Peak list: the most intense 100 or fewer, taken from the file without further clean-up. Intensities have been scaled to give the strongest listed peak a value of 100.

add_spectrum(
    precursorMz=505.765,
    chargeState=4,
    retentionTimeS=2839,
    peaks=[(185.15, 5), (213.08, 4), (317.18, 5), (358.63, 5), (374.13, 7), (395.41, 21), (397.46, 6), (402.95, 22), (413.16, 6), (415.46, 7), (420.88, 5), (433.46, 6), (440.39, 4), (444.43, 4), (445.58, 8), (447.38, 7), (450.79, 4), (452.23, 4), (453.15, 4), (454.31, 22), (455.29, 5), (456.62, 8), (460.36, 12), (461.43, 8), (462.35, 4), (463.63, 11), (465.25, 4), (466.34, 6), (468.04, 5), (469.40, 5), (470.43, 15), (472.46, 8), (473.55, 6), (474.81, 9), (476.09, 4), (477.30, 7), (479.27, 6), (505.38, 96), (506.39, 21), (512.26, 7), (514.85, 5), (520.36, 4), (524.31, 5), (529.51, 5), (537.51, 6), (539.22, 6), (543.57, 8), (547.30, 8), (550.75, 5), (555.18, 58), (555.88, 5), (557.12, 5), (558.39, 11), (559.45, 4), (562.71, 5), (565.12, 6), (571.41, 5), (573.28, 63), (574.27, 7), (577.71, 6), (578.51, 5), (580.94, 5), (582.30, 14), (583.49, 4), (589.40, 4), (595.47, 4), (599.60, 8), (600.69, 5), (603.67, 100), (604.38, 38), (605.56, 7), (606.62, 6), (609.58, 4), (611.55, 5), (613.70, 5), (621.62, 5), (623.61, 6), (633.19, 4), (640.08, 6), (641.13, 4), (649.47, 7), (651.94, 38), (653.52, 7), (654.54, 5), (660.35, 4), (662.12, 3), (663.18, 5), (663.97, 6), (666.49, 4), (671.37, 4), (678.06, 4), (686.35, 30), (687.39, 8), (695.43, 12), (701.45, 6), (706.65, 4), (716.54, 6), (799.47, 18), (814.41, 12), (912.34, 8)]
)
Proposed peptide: (fo)-C(cam)RLDIKPDEAVLQHAAR
Confidence: moderate, 70%
Alternative assignments: anything else [very low, 30%]
Fragment matches: {"402.95": "y11+++", "454.31": "y4+", "455.29": "y4+ isotope", "555.18": "y10++ or b4-H2O+", "573.28": "b4+", "574.27": "b4+ isotope", "582.30": "y5+", "583.49": "y5+ isotope", "603.67": "y11++", "686.35": "b5+", "687.39": "b5+ isotope", "695.43": "y6+", "814.41": "b6+"}

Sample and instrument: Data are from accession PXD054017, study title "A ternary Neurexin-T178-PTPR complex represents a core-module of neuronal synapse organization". Organisms in this study: Mus musculus and Rattus norvegicus. The sample: material: brain membrane fraction; treatment: affinity purification with anti-RTN4R; method: Orbitrap Elite, CID top10. Protein digestion was performed with trypsin. MS2 resolution: low (0.5 m/z tolerance).